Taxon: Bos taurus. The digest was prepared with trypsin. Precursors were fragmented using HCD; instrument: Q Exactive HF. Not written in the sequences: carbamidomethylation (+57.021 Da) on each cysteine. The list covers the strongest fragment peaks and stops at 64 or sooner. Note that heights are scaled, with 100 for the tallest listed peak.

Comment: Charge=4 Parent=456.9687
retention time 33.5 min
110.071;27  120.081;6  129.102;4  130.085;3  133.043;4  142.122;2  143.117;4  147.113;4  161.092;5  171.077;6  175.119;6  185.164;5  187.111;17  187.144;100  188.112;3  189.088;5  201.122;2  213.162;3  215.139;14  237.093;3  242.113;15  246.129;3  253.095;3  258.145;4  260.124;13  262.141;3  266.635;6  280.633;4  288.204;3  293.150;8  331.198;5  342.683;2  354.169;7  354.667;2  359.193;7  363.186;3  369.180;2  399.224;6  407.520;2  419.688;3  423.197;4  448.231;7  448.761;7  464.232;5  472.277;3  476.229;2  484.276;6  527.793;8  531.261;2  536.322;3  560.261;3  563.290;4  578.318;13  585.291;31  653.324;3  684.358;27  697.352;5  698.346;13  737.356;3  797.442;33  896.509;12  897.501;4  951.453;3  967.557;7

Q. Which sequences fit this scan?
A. HDLGHFMLHCLTTDK 0.99

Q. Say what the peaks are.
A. 147.113 y1 | 262.141 y2 | 363.186 y3 | 464.232 y4 | 737.356 y6 | 369.180 y6++ | 253.095 b2 | 423.197 b4 | 560.261 b5 | 280.633 b5++ | 354.169 b6++ | 419.688 b7++ | 951.453 b8 | 476.229 b8++ | 129.102 y1-H2O | 130.085 y1-NH3 | 110.071 imm(H) | 120.081 imm(F) | 133.043 imm(C(cam))